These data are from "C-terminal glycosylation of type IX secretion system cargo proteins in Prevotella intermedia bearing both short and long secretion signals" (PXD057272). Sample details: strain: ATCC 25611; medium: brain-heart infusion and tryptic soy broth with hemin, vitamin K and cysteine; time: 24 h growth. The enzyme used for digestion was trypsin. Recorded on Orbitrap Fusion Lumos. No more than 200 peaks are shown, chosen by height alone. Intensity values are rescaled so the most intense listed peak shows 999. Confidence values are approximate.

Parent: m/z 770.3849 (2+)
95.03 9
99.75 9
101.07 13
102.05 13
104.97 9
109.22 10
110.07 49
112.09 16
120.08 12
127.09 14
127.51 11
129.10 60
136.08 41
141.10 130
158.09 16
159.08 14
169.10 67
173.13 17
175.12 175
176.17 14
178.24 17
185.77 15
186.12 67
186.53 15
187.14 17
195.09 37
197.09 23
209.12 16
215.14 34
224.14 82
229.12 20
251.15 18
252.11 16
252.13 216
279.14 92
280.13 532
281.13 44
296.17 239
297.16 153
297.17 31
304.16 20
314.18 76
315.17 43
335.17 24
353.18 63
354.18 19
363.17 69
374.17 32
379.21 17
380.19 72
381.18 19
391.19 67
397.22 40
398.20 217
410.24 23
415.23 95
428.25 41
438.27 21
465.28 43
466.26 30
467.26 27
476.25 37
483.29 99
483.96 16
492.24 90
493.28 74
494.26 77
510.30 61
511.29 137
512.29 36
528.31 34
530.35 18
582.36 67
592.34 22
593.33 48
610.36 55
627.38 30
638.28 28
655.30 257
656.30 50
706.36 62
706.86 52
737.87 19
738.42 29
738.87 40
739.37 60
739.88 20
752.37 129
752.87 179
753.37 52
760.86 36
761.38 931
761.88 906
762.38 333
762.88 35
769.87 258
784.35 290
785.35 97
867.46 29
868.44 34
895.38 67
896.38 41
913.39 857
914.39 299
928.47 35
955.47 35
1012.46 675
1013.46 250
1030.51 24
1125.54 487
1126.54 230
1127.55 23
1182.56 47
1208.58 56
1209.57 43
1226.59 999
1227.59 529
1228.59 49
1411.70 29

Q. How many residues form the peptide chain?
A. 12 residues in total.

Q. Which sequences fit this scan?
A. QK(+57.02)TLVEEYTSER
Assignment confidence: 90%

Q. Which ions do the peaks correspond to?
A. 101.07: a(1), 102.05: imm E, 112.09: imm R-NH3, 136.08: imm Y, 158.09: y(1)-NH3, 175.12: y(1), 187.14: internal TL-CO, 215.14: internal TL, 229.12: internal VE, 296.17: b(2)-H2O, 297.16: b(2)-NH3, 297.17: b(2)-H2O iso1, 304.16: y(2), 314.18: b(2), 374.17: y(3)-NH3, 391.19: y(3), 397.22: b(3)-H2O, 398.20: b(3)-NH3, 415.23: b(3), 492.24: y(4), 510.30: b(4)-H2O, 511.29: b(4)-NH3, 512.29: b(4)-NH3 iso1, 528.31: b(4), 610.36: b(5)-NH3, 627.38: b(5), 638.28: y(5)-NH3, 655.30: y(5), 656.30: y(5) iso1, 706.36: y(11)(2+), 706.86: y(11)(2+) iso1, 738.42: b(6)-H2O, 761.38: p-H2O(2+), 761.88: p-H2O(2+) iso1, 762.38: p-H2O(2+) iso2, 762.88: p-H2O(2+) iso3, 784.35: y(6), 785.35: y(6) iso1, 867.46: b(7)-H2O, 868.44: b(7)-NH3, 895.38: y(7)-H2O, 896.38: y(7)-H2O iso1, 913.39: y(7), 914.39: y(7) iso1, 1012.46: y(8), 1013.46: y(8) iso1, 1125.54: y(9), 1126.54: y(9) iso1, 1127.55: y(9) iso2, 1208.58: y(10)-H2O, 1226.59: y(10), 1227.59: y(10) iso1, 1228.59: y(10) iso2, 1411.70: y(11)

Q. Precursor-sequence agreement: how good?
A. With a calculated m/z of 770.3861, the error comes to -1.6 ppm.

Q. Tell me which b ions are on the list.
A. b2, b3, b4 and b5.